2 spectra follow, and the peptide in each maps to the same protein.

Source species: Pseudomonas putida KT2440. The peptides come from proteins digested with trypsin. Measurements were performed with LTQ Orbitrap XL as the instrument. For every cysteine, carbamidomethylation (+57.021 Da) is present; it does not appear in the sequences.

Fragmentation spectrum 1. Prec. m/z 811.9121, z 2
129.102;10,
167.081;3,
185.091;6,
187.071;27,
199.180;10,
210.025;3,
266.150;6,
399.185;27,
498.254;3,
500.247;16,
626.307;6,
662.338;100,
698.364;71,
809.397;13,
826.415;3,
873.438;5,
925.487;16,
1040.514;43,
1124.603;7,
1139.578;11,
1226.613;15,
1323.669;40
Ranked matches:
1. EGLPSVDVQPSMHVK [0.99]
What each peak is: 698.364: y6 | 826.415: y7 | 925.487: y8 | 1040.514: y9 | 1139.578: y10 | 1226.613: y11 | 1323.669: y12 | 662.338: y12++ | 187.071: b2 | 129.102: y1-H2O | 809.397: y7-NH3 | 167.081: internal-PS-H2O | 185.091: internal-PS | 399.185: internal-PSVD | 498.254: internal-PSVDV | 626.307: internal-PSVDVQ

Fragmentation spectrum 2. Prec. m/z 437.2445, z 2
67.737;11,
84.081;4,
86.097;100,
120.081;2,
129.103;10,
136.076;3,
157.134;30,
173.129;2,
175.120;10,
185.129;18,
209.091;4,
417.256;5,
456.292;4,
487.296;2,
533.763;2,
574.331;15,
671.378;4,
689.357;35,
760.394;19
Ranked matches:
1. LADSQALR [0.99]
What each peak is: 175.120: y1 | 487.296: y4 | 574.331: y5 | 689.357: y6 | 760.394: y7 | 185.129: b2 | 157.134: a2 | 86.097: imm(L/I)

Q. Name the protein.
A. Glycosyl transferase (PP_1786, Q88LZ0).

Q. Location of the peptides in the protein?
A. EGLPSVDVQPSMHVK (5-19), LADSQALR (692-699).

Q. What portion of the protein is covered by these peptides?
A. The sequence coverage is 23 of 1147 residues, equal to 2%.